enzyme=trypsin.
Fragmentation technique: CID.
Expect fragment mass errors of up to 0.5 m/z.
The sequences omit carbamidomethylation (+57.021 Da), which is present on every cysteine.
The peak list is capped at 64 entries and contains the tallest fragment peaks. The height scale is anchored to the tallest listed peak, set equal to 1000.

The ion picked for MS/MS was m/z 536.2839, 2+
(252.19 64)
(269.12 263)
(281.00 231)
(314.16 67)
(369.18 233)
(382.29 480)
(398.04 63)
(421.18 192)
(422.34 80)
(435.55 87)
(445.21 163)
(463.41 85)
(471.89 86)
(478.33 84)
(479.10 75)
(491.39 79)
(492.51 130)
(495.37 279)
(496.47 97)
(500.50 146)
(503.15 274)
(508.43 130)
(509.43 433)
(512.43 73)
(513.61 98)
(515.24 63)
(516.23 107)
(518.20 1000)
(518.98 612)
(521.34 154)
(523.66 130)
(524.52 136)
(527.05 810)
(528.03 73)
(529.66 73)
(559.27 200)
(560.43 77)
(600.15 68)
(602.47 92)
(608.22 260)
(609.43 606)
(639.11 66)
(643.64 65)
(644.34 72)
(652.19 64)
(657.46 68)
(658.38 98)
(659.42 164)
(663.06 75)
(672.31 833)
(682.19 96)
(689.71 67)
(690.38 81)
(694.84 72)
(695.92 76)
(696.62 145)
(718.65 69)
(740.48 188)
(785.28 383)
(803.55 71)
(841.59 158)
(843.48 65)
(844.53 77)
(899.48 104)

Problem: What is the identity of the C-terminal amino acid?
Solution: Lysine, i.e. K.

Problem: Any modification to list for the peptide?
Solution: Yes, this peptide carries a heavy SILAC label on K9.

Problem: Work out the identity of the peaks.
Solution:
252.19 → y2-NH3
269.12 → y2
314.16 → b3-H2O
382.29 → y3
445.21 → b4-H2O
471.89 → y8²⁺
478.33 → y4-NH3
495.37 → y4
496.47 → y4 M+1
527.05 → parent-H2O²⁺
559.27 → b5-H2O
560.43 → b5-H2O M+1
609.43 → y5
672.31 → b6-H2O
690.38 → b6
740.48 → y6
803.55 → b7
841.59 → y7
899.48 → b8-H2O

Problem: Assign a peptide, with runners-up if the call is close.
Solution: ETTMNILNK(+8)
Assignment confidence: 99%
Competing matches: none